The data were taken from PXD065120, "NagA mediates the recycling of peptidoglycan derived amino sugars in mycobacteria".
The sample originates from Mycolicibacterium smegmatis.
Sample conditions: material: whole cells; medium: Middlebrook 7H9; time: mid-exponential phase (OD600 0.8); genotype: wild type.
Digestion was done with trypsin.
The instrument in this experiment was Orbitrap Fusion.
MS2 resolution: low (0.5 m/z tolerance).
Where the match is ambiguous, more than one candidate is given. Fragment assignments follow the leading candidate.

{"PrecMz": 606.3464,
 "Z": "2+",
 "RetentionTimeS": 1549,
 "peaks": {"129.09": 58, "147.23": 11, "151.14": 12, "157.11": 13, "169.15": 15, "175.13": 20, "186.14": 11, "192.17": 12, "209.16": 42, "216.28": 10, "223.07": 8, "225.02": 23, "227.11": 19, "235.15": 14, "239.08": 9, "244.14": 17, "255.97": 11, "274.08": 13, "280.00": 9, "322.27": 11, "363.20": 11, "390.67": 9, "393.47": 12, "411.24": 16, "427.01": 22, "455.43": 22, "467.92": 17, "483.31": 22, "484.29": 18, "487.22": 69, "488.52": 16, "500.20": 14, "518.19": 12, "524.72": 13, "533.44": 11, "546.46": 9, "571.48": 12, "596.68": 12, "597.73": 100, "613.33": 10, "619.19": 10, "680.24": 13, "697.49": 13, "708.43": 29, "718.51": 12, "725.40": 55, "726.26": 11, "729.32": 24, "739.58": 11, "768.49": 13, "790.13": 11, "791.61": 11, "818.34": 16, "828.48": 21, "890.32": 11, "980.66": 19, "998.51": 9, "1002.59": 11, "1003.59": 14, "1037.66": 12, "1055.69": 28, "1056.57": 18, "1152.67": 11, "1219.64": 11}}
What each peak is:
y1 175.13
y5 487.22
y7 729.32
y8 828.48
y10 998.51
y11 1055.69
b5 483.31
b7 725.40
b10 980.66
b11 1037.66
y1-H2O 157.11
b7-NH3 708.43
a1 129.09
a2 186.14
a7 697.49
parent-H2O++ 597.73
b7 isotope 726.26
y11 isotope 1056.57
Best candidate: RGAVVLEPASGR [very strong]
Mods: none
Molecular formula: C51H90N18O16
Calculated monoisotopic mass: 1210.6782 Da
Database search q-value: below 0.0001
Taxon: Mycolicibacterium smegmatis
Precursor neutral mass: 1210.678 Da
Order taken from the database: A3-V4, L6-E7, P8-S10